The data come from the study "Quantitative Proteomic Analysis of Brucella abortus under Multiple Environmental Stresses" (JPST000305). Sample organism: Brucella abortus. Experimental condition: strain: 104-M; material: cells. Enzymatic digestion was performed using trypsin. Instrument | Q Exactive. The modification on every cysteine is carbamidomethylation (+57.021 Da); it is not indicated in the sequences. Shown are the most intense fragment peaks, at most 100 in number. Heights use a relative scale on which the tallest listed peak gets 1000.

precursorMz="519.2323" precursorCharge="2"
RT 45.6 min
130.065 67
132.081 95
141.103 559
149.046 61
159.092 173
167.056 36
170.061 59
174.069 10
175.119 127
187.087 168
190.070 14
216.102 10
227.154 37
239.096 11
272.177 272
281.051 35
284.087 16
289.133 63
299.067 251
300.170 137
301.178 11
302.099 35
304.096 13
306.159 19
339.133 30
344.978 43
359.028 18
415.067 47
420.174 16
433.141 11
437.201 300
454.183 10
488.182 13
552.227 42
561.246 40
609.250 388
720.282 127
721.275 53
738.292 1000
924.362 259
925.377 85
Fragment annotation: 175.119 (y1 +R); 306.159 (y2 +M); 437.201 (y3 +M); 552.227 (y4 +D); 609.250 (y5 +G); 738.292 (y6 +E); 924.362 (y7 +W); 300.170 (b2 +LW); 289.133 (y2-NH3); 420.174 (y3-NH3); 720.282 (y6-H2O); 272.177 (a2); 284.087 (EGD-H2O internal); 302.099 (EGD internal); 304.096 (GDM internal); 433.141 (EGDM internal); 159.092 (imm. W)
Ranking:
  LWEGDMMR: very high, 99%
Elemental formula: C44H68N12O13S2 | Precursor error: +2.9 ppm | Share of listed intensity explained: 63% | Cleavages seen: 7 of 7 | Protein: Phosphoribosylaminoimidazole-succinocarboxamide synthase (purC, Q57DR3) | Position in protein: 183-190 | Measured neutral mass: 1036.450 Da